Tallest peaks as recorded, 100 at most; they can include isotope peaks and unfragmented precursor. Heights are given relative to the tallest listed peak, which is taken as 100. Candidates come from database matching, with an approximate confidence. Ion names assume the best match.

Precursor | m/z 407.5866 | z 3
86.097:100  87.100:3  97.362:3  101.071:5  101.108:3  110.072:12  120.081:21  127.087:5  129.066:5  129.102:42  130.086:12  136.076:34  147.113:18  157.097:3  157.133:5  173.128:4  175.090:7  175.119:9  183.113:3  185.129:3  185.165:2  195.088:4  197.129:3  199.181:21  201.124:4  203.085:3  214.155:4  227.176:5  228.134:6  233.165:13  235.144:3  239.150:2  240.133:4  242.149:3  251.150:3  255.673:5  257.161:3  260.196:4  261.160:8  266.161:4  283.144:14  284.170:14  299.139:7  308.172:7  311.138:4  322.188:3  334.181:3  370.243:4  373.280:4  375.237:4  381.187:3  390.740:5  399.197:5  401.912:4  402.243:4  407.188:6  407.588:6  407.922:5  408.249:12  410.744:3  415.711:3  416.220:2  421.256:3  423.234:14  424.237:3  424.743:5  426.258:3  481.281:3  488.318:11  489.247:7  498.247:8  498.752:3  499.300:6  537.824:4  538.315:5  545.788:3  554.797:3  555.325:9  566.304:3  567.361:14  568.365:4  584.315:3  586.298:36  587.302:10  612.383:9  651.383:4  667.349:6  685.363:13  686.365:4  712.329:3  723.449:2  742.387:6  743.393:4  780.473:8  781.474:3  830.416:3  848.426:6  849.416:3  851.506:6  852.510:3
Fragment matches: 147.113 y(1), 260.196 y(2), 373.280 y(3), 255.673 y(4)²⁺, 567.361 y(5), 723.449 y(7), 780.473 y(8), 390.740 y(8)²⁺, 851.506 y(9), 426.258 y(9)²⁺, 257.161 b(2), 370.243 b(3), 555.325 b(6), 424.743 b(9)²⁺, 481.281 b(10)²⁺, 537.824 b(11)²⁺, 129.102 y(1)-H2O, 130.086 y(1)-NH3, 538.315 y(11)-NH3²⁺, 239.150 b(2)-H2O, 240.133 b(2)-NH3, 120.081 b(2)-H2O²⁺, 101.108 a(1), 401.912 precursor-NH3³⁺, 407.588 precursor³⁺, 242.149 internal LAG, 308.172 internal GHL, 421.256 internal GHLL, 86.097 immonium L/I, 101.071 immonium Q, 110.072 immonium H, 87.100 immonium L/I 13C, 402.243 precursor-NH3³⁺ 13C, 407.922 precursor³⁺ 13C, 568.365 y(5) 13C, 781.474 y(8) 13C, 852.510 y(9) 13C
ID: KQLAGGVGHLLK
Confidence: 99%
Other candidates: none
Modified residues: none; Theoretical neutral mass: 1219.7401 Da; Mass error: -1.7 ppm; Matched intensity: 45%; Bond coverage: 10 of 11; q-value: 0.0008; From protein: Dihydrolipoyl dehydrogenase (Pden_0611, A1AZM9); Position in protein: 92-103; Measured neutral mass: 1219.738 Da; Order not shown by the fragments: K1-Q2

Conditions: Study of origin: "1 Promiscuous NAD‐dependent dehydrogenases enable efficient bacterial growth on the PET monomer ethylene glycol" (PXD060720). The sample under study is from Paracoccus denitrificans SD1. The sample: material: cells. Proteins were subjected to digestion with trypsin. Mass spectrometer: Orbitrap Exploris 480. Fragmentation method: HCD.